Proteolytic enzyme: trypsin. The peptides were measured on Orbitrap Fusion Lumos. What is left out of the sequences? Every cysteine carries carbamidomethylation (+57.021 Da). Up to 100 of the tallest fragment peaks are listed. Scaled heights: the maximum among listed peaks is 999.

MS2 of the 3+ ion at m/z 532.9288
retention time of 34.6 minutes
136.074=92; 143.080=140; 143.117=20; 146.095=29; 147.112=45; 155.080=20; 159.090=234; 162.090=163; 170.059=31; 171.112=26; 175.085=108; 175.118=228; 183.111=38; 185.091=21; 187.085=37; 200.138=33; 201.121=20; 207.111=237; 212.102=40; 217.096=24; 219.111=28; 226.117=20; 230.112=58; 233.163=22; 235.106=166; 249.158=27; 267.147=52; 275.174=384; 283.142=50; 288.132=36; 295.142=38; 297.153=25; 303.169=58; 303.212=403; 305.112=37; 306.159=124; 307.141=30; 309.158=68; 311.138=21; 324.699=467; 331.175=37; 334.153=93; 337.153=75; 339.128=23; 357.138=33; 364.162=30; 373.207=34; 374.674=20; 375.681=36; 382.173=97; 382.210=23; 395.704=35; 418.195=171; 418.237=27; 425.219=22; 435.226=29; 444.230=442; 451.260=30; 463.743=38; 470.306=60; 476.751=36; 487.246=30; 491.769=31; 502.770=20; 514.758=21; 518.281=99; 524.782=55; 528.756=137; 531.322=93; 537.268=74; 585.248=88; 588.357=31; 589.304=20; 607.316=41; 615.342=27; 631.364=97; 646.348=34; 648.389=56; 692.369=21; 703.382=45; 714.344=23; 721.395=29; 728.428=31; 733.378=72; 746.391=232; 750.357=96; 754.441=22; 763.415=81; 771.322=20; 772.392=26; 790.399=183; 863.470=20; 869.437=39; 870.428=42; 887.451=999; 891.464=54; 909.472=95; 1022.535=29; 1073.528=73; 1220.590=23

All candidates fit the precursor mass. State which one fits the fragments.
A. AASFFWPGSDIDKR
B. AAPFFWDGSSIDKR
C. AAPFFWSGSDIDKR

It's A: AASFFWPGSDIDKR.

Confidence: very high
Annotation: y1 at 175.118, y2 at 303.212, y3 at 418.237, y4 at 531.322, y5 at 646.348, y6 at 733.378, y7 at 790.399, y7^2+ at 395.704, y8 at 887.451, y8^2+ at 444.230, y9 at 1073.528, y9^2+ at 537.268, y10 at 1220.590, b2 at 143.080, b3 at 230.112, y7-18 at 772.392, y8-18 at 869.437, y8-17 at 870.428, y8-18^2+ at 435.226, y9-17^2+ at 528.756, b3-18 at 212.102, int PG at 155.080, int SF-28 at 207.111, int SF-18 at 217.096, int SF at 235.106, int FF-28 at 267.147, int FF at 295.142, int FW-28 at 306.159, int FW at 334.153, int PGSD at 357.138, int SFF-18 at 364.162, int SFF at 382.173, int PGSDID at 585.248, imm(W) at 159.090